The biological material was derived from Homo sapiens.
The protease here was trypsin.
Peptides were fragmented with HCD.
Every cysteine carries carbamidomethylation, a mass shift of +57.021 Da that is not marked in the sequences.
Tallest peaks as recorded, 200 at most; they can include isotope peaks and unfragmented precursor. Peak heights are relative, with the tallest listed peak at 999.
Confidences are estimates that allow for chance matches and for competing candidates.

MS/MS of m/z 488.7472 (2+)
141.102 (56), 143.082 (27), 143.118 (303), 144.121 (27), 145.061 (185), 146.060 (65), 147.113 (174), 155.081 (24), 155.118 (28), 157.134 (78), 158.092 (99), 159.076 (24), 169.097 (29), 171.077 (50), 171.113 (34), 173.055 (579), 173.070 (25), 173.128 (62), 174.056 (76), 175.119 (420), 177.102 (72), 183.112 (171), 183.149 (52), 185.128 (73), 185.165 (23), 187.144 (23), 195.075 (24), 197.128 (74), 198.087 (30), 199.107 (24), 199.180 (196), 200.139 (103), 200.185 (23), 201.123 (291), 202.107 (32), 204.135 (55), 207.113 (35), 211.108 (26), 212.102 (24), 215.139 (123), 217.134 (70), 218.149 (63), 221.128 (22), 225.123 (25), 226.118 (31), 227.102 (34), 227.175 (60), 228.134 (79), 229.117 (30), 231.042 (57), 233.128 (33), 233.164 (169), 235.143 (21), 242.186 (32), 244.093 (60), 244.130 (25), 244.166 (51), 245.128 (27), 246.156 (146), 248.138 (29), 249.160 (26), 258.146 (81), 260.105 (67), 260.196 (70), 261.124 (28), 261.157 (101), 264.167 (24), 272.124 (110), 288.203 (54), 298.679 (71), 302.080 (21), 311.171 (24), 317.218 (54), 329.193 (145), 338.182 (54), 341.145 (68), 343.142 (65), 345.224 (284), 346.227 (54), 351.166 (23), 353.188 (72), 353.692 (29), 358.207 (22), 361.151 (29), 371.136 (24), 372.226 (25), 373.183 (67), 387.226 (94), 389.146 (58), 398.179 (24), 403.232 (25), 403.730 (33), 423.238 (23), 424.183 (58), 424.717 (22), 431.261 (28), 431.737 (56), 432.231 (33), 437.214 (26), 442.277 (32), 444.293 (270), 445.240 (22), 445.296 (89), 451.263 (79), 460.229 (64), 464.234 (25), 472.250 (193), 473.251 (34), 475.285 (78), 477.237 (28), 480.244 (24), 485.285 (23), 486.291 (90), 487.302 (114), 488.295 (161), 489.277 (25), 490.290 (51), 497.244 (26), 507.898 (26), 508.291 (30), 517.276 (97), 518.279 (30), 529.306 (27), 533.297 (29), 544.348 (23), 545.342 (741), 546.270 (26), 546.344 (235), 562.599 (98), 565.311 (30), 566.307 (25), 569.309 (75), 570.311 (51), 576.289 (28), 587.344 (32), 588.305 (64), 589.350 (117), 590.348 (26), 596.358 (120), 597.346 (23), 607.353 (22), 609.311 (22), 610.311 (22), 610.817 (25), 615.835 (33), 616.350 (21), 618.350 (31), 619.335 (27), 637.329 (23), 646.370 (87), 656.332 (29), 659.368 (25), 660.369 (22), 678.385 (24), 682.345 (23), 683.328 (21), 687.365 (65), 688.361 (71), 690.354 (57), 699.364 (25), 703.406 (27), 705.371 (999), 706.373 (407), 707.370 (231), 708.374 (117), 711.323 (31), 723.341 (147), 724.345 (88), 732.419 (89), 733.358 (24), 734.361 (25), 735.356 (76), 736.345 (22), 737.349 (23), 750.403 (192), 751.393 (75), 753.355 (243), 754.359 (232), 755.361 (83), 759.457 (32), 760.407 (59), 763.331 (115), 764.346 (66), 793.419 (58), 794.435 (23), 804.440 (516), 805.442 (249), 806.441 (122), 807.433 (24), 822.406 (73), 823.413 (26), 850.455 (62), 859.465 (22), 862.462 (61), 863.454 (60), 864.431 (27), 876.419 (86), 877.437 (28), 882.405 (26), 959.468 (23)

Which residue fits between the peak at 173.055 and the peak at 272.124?
The two peaks differ by 99.069; this matches valine (V), residue mass 99.068.

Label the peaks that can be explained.
a1	145.061
y1-17	158.092
b1	173.055
y1	175.119
a2	244.130
y2	246.156
y5-18^2	264.167
b2	272.124
int. VCT-18	343.142
y3	345.224
y3 iso1	346.227
y6^2	353.188
y6^2 iso1	353.692
int. VCT	361.151
y4	444.293
y4 iso1	445.296
y5	545.342
y5 iso1	546.344
y6-18	687.365
y6	705.371
y6 iso1	706.373
y6 iso2	707.370
y6 iso3	708.374
y7	804.440
y7 iso1	805.442
y7 iso2	806.441

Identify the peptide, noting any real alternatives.
* [+43.0058]-EVCTVVAR - 99%
Further peaks fit a co-eluting peptide: AYERNELFLPGR/3 at m/z 488.93, with y3 329.193, y4 442.277, b6 763.331, b7 876.419